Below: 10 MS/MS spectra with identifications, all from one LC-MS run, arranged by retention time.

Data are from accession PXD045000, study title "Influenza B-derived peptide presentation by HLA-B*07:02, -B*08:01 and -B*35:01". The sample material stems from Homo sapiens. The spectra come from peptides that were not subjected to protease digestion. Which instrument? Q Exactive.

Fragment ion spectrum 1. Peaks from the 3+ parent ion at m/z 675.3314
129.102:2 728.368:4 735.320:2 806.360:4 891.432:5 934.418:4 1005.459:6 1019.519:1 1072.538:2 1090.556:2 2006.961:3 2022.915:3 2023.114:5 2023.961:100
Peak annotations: 735.32 y6 | 806.36 y7 | 934.42 y8 | 1005.46 y9 | 728.37 b6 | 891.43 b7 | 1019.52 b8 | 1090.56 b9 | 1072.54 b9-H2O | 2023.96 parent
Interpretation: DRNTQIYKAQAQTDRES
Est. probability: 90%
Lower-ranked matches: -
PTMs: none; Species: Homo sapiens; Observed mass: 2022.972 Da

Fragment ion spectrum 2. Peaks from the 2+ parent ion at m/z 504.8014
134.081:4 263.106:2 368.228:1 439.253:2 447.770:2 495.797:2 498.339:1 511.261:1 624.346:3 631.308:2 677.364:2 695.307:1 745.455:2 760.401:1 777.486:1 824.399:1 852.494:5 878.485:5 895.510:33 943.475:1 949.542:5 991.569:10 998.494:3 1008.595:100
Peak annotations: 498.34 y4 | 852.49 y7 | 511.26 b4 | 624.35 b5 | 439.25 b7++ | 368.23 y3-NH3 | 495.80 parent-H2O++ | 1008.60 parent
Interpretation: RPQELPRL
Est. probability: 90%
Lower-ranked matches: -
PTMs: none; Species: Homo sapiens; Observed mass: 1007.588 Da

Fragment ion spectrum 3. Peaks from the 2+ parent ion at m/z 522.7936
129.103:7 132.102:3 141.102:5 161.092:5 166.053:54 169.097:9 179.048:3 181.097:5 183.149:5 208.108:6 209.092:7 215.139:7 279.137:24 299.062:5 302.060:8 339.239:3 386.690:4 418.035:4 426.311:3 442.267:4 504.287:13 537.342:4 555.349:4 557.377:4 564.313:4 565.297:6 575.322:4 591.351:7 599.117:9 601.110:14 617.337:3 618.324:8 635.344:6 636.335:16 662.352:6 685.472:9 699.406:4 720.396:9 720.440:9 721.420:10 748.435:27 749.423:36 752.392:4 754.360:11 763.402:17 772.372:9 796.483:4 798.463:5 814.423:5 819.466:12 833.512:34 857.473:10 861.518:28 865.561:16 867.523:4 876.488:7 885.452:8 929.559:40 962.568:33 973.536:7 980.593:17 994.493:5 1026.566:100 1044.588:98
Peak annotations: 166.05 y1 | 504.29 y4 | 575.32 y5 | 662.35 y6 | 763.40 y7 | 876.49 y8 | 973.54 y9 | 169.10 b2 | 699.41 y7-CH4SO | 861.52 b9-H2O | 141.10 a2
Interpretation: APITSAPLKM(+15.99)
Est. probability: 90%
Lower-ranked matches: APITSAPKLM(+15.99) (confidence 5%)
PTMs: oxidation on M10; Species: Homo sapiens; Observed mass: 1043.573 Da

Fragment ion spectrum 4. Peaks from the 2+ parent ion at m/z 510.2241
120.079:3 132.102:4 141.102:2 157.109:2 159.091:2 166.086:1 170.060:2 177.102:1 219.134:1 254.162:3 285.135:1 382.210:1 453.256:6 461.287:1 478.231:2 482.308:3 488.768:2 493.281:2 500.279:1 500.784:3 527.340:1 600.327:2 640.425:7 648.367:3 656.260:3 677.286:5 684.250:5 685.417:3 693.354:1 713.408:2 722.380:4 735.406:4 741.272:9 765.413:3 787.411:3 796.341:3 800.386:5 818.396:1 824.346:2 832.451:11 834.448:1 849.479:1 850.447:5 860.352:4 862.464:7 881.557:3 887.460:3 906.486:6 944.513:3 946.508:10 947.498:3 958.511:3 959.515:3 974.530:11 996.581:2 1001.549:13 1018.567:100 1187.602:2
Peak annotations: 132.10 y1 | 285.14 b2 | 684.25 b5 | 741.27 b6 | 824.35 b7-CH4SO | 656.26 a5 | 120.08 imm F
Interpretation: HFDM(+15.99)HGFL
Est. probability: 90%
Lower-ranked matches: -
PTMs: oxidation on M4; Species: Homo sapiens; Observed mass: 1018.434 Da

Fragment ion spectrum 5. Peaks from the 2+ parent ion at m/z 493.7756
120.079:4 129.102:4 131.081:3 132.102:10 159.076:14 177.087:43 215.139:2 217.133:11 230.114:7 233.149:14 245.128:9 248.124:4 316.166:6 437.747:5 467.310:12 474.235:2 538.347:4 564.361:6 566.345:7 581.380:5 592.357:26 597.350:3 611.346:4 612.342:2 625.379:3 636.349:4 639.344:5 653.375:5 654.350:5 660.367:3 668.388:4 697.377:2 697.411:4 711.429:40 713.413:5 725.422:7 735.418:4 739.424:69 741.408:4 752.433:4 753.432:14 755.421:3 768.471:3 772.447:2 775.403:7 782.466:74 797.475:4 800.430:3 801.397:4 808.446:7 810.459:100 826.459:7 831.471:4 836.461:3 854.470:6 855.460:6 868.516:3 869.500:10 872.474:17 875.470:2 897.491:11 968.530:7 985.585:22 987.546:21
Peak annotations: 177.09 y2 | 248.12 y3 | 592.36 b6 | 739.42 b7 | 810.46 b8 | 897.49 b9 | 159.08 y2-H2O | 230.11 y3-H2O | 474.24 y5-H2O | 564.36 a6 | 711.43 a7 | 782.47 a8 | 869.50 a9 | 316.17 internal PFA | 668.39 internal PRGIPF | 120.08 imm F
Interpretation: APRGIPFASA
Est. probability: 90%
Lower-ranked matches: -
PTMs: none; Species: Homo sapiens; Observed mass: 985.537 Da

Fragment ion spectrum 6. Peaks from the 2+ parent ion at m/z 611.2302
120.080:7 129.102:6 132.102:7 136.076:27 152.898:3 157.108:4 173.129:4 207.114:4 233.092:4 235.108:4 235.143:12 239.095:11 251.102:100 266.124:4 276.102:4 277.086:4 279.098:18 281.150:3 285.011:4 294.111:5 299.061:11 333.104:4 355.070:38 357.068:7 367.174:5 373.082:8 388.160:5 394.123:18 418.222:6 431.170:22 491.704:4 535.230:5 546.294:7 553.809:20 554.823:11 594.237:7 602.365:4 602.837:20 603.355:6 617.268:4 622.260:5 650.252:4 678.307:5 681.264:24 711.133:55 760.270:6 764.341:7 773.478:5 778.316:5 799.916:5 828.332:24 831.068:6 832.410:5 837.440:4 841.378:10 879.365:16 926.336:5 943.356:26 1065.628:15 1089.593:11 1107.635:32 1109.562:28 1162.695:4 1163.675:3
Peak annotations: 294.11 y2 | 431.17 y3 | 594.24 y4 | 681.26 y5 | 828.33 y6 | 943.36 y7 | 279.10 b2 | 394.12 b3 | 276.10 y2-H2O | 277.09 y2-NH3 | 367.17 y3-CH4SO | 617.27 y5-CH4SO | 879.37 y7-CH4SO | 926.34 y7-NH3 | 251.10 a2 | 388.16 internal SYH | 535.23 internal FSYH | 120.08 imm F | 136.08 imm Y
Interpretation: DYDFSYHQM(+15.99)
Est. probability: 99%
Lower-ranked matches: -
PTMs: oxidation on M9; Species: Homo sapiens; Observed mass: 1220.446 Da

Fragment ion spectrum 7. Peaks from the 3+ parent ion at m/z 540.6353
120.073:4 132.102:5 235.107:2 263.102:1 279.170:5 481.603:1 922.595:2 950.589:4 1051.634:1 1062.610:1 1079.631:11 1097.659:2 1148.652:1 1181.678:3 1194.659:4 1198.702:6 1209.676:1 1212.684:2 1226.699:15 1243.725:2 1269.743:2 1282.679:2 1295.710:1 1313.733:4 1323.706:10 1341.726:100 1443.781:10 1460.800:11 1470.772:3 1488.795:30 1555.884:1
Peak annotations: 132.10 y1 | 279.17 y2 | 950.59 b8 | 1079.63 b9 | 1226.70 b10 | 1341.73 b11 | 1488.80 b12 | 1062.61 b9-NH3 | 1209.68 b10-NH3 | 1323.71 b11-H2O | 1470.77 b12-H2O | 922.60 a8 | 1051.63 a9 | 1198.70 a10 | 1313.73 a11 | 1460.80 a12 | 235.11 internal FD-CO | 263.10 internal FD
Interpretation: RPREAKLVEFDFL
Est. probability: 90%
Lower-ranked matches: -
PTMs: none; Species: Homo sapiens; Observed mass: 1618.884 Da

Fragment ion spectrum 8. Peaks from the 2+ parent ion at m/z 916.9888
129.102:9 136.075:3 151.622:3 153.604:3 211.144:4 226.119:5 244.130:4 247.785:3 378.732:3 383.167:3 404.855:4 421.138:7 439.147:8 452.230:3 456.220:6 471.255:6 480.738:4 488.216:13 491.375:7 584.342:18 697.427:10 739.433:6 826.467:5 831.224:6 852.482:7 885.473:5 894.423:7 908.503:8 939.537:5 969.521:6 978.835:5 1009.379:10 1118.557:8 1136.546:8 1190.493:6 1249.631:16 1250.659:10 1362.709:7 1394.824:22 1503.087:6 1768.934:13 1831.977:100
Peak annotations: 439.15 y4 | 894.42 y8 | 1136.55 y10 | 1249.63 y11 | 1362.71 y12 | 471.26 b4 | 584.34 b5 | 697.43 b6 | 826.47 b7 | 939.54 b8 | 1394.82 b12 | 421.14 y4-H2O
Interpretation: INDKIIELKDLVM(+15.99)GTD
Est. probability: 90%
Lower-ranked matches: -
PTMs: oxidation on M13; Species: Homo sapiens; Observed mass: 1831.963 Da

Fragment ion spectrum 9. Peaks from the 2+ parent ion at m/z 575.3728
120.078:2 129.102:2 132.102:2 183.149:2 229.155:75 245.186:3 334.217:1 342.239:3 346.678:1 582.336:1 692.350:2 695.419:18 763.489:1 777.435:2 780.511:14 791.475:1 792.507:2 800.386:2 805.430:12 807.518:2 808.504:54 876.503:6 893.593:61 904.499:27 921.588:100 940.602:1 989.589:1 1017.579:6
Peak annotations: 132.10 y1 | 229.16 y2 | 342.24 y3 | 582.34 b6 | 695.42 b7 | 808.50 b8 | 921.59 b9 | 791.48 b8-NH3 | 780.51 a8 | 893.59 a9
Interpretation: GPRGTLLLLPL
Est. probability: 95%
Lower-ranked matches: -
PTMs: none; Species: Homo sapiens; Observed mass: 1148.731 Da

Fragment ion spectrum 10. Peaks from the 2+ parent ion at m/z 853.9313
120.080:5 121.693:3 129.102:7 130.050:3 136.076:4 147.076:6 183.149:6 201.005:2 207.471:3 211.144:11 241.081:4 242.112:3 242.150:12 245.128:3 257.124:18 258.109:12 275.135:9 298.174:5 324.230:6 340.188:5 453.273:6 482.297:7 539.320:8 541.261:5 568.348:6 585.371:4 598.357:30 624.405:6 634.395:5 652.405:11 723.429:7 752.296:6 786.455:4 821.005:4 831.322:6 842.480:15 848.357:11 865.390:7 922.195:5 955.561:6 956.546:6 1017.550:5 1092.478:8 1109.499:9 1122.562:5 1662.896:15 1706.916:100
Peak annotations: 147.08 y1 | 275.14 y2 | 598.36 y5 | 842.48 y7 | 955.56 y8 | 752.30 b6 | 865.39 b7 | 1109.50 b9 | 130.05 y1-NH3 | 257.12 y2-H2O | 258.11 y2-NH3 | 848.36 b7-NH3 | 1092.48 b9-NH3 | 324.23 internal PII | 568.35 internal PFPII | 120.08 imm F | 136.08 imm Y
Interpretation: VNNM(+15.99)NYLPFPIIQQ
Est. probability: 90%
Lower-ranked matches: -
PTMs: oxidation on M4; Species: Homo sapiens; Observed mass: 1705.848 Da